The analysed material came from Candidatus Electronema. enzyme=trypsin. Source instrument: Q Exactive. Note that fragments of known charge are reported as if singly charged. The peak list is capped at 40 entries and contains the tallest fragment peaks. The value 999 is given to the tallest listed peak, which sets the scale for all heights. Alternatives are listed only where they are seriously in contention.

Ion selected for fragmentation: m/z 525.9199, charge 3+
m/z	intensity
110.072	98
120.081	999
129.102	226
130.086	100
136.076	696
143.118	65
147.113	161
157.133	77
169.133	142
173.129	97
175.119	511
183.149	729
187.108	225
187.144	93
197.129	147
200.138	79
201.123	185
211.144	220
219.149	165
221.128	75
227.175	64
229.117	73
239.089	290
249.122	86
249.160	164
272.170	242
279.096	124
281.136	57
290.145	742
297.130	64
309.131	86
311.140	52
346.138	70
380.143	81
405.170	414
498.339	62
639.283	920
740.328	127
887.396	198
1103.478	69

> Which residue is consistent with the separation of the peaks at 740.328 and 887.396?
The interval measures 147.068 and matches phenylalanine (F), residue mass 147.068.

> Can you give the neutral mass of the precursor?
First m/z − 1.00728, then × 3: 1574.738 Da.

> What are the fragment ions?
y1 +R at 175.12, y2 +D at 290.15, y3 +N[Deamidated] at 405.17, y5 +PH at 639.28, y6 +T at 740.33, y7 +F at 887.40, y9 +DT at 1103.48, b2 +VP at 197.13, y5-H2O++ at 311.14, a2 at 169.13, internal PI-CO at 183.15, internal PI at 211.14, internal TF-CO at 221.13, internal TF at 249.12, internal YD at 279.10, internal YDT at 380.14, imm. H at 110.07, imm. F at 120.08, imm. Y at 136.08

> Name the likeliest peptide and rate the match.
VPIYDTFTPHN[Deamidated]DR
Estimated confidence: almost certain
Also possible: none

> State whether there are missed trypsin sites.
The peptide contains none.